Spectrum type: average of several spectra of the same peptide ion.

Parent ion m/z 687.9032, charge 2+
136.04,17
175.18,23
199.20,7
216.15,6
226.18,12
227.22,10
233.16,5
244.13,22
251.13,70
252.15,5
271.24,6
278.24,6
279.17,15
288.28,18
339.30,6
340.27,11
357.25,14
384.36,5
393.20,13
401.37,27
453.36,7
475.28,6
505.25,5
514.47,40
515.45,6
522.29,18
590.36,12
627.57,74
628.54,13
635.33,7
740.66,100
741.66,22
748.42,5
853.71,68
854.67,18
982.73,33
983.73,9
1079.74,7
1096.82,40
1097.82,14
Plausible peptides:
1) DYNELLLLLLR (0.99)
Modifications: none
Calculated mass: 1373.7919 Da
Share of listed intensity explained: 84%
Cleavages seen: 9 of 10
Order not fixed by the main ion series: D1-Y2
Ions assigned:
m/z 175.18: y1 +R
m/z 288.28: y2 +L
m/z 401.37: y3 +L
m/z 514.47: y4 +L
m/z 627.57: y5 +L
m/z 740.66: y6 +L
m/z 853.71: y7 +L
m/z 982.73: y8 +E
m/z 1096.82: y9 +N
m/z 279.17: b2 +DY
m/z 393.20: b3 +N
m/z 522.29: b4 +E
m/z 635.33: b5 +L
m/z 748.42: b6 +L
m/z 271.24: y2-17
m/z 384.36: y3-17
m/z 1079.74: y9-17
m/z 505.25: b4-17
m/z 251.13: a2
m/z 136.04: immonium Y
m/z 515.45: y4 iso1
m/z 628.54: y5 iso1
m/z 741.66: y6 iso1
m/z 854.67: y7 iso1
m/z 983.73: y8 iso1
m/z 1097.82: y9 iso1

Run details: Sampled organism(s): Zea mays. Fragmented by HCD. Fragment m/z values are accurate only to about 0.5.